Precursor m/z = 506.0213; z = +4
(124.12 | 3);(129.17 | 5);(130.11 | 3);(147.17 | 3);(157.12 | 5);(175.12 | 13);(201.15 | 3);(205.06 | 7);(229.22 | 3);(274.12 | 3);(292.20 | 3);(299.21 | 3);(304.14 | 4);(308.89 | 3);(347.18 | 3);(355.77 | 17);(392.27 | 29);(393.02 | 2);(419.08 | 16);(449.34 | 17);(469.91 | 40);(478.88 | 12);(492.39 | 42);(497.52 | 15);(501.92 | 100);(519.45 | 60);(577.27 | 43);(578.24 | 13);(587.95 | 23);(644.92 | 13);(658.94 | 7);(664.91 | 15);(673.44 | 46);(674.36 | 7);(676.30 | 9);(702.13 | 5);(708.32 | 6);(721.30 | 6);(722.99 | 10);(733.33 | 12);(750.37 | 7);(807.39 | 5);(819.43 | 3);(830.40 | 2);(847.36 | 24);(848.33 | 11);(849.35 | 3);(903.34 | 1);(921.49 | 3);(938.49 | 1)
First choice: RMFAAVGNHVVELHRER, probability 99%
Mods: none
Molecular formula: C87H141N31O23S
Calculated monoisotopic mass: 2020.0537 Da
Error: +1.2 ppm
Bonds covered: 10 of 16
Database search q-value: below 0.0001
Peak assignments:
| m/z | ion |
|---|---|
| 519.45 | y8++ |
| 673.44 | y11++ |
| 577.27 | b5 |
| 492.39 | b9++ |
| 469.91 | y7++ |
| 392.27 | y9+++ |
| 847.36 | b8 |
| 587.95 | y9++ |
| 355.77 | y5++ |
| 449.34 | y11+++ |
| 578.24 | b5 13C |
| 644.92 | y10++ |
| 175.12 | y1 |
| 733.33 | b7 |
| 848.33 | b8 13C |
| 722.99 | y12++ |
| 676.30 | b6 |
| 157.12 | y1-H2O |
| 304.14 | y2 |
| 299.21 | y4++ |
| 921.49 | y7-NH3 |
| 938.49 | y7 |

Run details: Enzymatic digestion was performed using trypsin. Instrument: Orbitrap Fusion, HCD. Fragment tolerance: 0.5 m/z.